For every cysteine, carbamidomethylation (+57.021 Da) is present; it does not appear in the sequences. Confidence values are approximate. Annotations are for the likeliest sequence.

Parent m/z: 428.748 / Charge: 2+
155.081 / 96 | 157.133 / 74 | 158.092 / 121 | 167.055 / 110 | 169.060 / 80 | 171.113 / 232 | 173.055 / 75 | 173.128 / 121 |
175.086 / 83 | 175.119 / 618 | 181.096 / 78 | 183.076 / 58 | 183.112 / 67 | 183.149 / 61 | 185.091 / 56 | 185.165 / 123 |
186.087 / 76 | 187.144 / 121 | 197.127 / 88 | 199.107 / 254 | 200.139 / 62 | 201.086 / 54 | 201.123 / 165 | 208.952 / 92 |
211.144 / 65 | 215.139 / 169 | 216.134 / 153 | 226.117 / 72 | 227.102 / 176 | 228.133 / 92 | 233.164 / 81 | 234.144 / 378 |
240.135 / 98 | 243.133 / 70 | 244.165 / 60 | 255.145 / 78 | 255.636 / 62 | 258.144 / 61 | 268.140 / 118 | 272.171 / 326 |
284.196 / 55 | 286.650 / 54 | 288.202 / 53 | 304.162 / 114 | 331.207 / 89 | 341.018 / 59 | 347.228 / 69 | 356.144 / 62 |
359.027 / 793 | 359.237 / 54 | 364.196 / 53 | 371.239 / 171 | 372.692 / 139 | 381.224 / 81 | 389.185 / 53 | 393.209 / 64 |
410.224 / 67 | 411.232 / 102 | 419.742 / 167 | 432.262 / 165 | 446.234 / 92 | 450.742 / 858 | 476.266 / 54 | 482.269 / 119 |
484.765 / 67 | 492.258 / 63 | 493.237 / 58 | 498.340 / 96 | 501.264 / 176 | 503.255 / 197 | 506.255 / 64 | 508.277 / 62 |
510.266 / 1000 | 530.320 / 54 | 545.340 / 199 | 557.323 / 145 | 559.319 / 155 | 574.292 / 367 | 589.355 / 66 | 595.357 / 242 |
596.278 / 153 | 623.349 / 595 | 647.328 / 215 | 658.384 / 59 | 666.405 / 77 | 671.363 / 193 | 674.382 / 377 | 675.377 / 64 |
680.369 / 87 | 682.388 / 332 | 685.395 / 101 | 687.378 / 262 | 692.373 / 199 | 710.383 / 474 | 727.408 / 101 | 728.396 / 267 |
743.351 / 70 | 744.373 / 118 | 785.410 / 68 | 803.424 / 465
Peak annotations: 234.144 y2, 347.228 y3, 476.266 y4, 589.355 y5, 268.140 b2, 381.224 b3, 510.266 b4, 255.636 b4^2, 623.349 b5, 710.383 b6, 216.134 y2-18, 364.196 b3-17, 492.258 b4-18, 493.237 b4-17, 692.373 b6-18, 482.269 a4, 595.357 a5, 682.388 a6, 419.742 precursor-18^2
Top candidate: [Gln->pyro-Glu]-QRLELSK - very high, 99%
Mods: cyclisation to pyroglutamate on the N-terminus
Theoretical neutral mass: 855.4814 Da
Cleavages seen: 5 of 6
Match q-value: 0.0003
Measured neutral mass: 855.481 Da

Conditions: The sample derives from Nicotiana benthamiana. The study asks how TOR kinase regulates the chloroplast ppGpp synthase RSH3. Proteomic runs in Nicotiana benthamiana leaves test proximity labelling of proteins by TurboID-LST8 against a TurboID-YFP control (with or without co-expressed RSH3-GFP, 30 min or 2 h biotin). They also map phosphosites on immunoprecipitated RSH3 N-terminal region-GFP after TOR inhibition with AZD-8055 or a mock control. Sample conditions: material: leaf; treatment: biotin labelling; extract: streptavidin enrichment of biotinylated proteins. Enzyme used for proteolysis: trypsin. Precursors were fragmented using HCD; instrument: Q Exactive.